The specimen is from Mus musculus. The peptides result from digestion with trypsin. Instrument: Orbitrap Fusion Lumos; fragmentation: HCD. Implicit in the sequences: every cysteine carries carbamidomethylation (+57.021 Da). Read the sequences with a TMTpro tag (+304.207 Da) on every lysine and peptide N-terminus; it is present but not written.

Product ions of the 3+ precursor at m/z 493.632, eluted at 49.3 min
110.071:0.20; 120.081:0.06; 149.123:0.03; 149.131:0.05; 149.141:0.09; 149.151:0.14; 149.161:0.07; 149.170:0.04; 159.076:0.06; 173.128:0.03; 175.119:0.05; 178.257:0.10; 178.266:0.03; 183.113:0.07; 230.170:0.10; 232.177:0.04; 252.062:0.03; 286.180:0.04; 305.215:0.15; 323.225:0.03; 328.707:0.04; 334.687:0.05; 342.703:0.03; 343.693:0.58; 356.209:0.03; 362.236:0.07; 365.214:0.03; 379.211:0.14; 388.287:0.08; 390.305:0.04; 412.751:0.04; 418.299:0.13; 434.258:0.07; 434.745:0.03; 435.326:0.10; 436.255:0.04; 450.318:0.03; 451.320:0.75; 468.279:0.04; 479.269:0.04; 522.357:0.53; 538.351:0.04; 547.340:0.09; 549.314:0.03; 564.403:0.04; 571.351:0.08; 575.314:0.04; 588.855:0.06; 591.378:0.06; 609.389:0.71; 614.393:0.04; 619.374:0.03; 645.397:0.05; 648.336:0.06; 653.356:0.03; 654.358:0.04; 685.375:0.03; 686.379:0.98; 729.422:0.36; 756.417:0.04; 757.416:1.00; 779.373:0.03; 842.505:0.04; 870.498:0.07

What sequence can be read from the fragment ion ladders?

Given a precursor m/z of 493.632 and a charge of 3+, the neutral mass equals 1477.874 Da.

y series from the C-terminal end, starting value H2O + H+ (19.018):
y1 451.320: +432.302 = K(+304.21)
y2 522.357: +71.037 = A
y3 609.389: +87.032 = S
What is left from the last y ion to MH+: 869.49 = a gap, left open

b series, reading in from the N-terminus, initial value a proton (1.007):
b1 418.299: +417.292 = L/I with the terminal +304.21
b2 571.351: +153.052 = H(+15.99)
b3 686.379: +115.028 = D
b4 757.416: +71.037 = A
b5 870.498: +113.082 = L/I
Difference between MH+ less water and the last b ion: 590.37 = a gap, left open

Peptide match LH(ox)DALSAK; calc. mass 1477.875 Da. The steps do not tell L from I, so the letters chosen there are not shown by the ladders.

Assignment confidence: 90%
Peak annotations:
* 757.416 = b4
* 686.379 = b3
* 451.320 = y1
* 609.389 = y3
* 343.693 = b3^2
* 522.357 = y2
* 729.422 = a4
* 110.071 = H immonium
* 305.215 = tag ion
* 379.211 = b4^2
* 418.299 = b1
* 571.351 = b2
* 870.498 = b5
* 159.076 = SA internal
* 591.378 = y3-18
* 334.687 = b3-18^2
* 842.505 = a5
* 479.269 = b6^2
* 390.305 = a1
* 286.180 = b2^2